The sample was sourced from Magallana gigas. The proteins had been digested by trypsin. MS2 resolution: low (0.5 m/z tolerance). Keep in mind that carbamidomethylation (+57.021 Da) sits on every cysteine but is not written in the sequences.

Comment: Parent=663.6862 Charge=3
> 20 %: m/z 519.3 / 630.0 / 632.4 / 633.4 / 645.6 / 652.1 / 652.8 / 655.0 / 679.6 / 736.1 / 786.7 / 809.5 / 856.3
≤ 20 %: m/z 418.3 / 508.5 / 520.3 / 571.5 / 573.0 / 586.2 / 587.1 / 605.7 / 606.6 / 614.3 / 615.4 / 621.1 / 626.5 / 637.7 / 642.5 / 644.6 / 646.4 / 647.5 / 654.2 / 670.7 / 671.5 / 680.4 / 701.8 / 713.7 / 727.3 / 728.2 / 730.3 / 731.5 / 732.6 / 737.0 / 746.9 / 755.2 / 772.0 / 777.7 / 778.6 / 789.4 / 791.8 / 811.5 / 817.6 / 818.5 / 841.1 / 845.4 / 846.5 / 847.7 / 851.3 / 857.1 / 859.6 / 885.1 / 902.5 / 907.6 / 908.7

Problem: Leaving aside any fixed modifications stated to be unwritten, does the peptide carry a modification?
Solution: None to report.

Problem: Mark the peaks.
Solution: y3 +ENR at 418.3 | y4 +T at 519.3 | y5 +L at 632.4 | y6 +V at 731.5 | y7 +N at 845.4 | y12++ at 730.3 | b7 at 902.5 | b8++ +L at 508.5 | b9++ +E at 573.0 | b10++ +N at 630.0 | b11++ +V at 679.6 | b12++ +L at 736.1 | b13++ +T at 786.7 | b5-H2O at 626.5 | y4 isotope at 520.3 | y5 isotope at 633.4

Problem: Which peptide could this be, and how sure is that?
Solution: {"FNLRLEELENVLTENR": "near certain, 99%"}

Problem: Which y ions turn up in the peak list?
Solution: y3, y4, y5, y6, y7 and y12.